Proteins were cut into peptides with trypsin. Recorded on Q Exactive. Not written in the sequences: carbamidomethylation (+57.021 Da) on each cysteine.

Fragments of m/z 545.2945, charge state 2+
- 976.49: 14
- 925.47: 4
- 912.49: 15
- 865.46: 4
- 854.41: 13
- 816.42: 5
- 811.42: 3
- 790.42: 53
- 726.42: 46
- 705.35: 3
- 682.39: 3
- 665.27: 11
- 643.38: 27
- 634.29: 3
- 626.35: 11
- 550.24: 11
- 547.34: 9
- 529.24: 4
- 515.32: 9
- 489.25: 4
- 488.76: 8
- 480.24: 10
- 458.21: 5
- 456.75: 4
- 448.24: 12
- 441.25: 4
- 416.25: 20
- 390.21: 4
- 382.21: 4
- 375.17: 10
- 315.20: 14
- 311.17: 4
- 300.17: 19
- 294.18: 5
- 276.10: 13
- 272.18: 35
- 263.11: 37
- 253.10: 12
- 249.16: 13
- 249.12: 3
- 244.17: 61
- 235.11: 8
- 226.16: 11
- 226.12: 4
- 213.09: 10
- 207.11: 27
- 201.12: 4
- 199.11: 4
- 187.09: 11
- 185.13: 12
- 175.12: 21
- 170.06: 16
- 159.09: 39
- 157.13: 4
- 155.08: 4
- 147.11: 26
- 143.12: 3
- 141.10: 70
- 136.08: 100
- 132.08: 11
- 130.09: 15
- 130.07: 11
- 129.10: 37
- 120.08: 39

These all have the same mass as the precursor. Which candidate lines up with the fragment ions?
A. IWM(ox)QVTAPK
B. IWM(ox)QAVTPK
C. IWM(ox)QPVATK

Option A, IWM(ox)QVTAPK. Series b and y, matched ions: 10 for A, 8 for B and 7 for C.

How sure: 99%
Labelled peaks: y1-H2O (129.10); y1-NH3 (130.09); y1 (147.11); imm W (159.09); y2-H2O (226.16); y2 (244.17); y5-H2O^2 (249.16); a2 (272.18); b2 (300.17); y3 (315.20); int M(ox)QV (375.17); y4 (416.25); y8-CH4SO^2 (456.75); y8-NH3^2 (480.24); y8^2 (488.76); y5 (515.32); y6-NH3 (626.35); y6 (643.38); y7-CH4SO (726.42); y7 (790.42); y8-CH4SO (912.49); b8-H2O (925.47); y8 (976.49)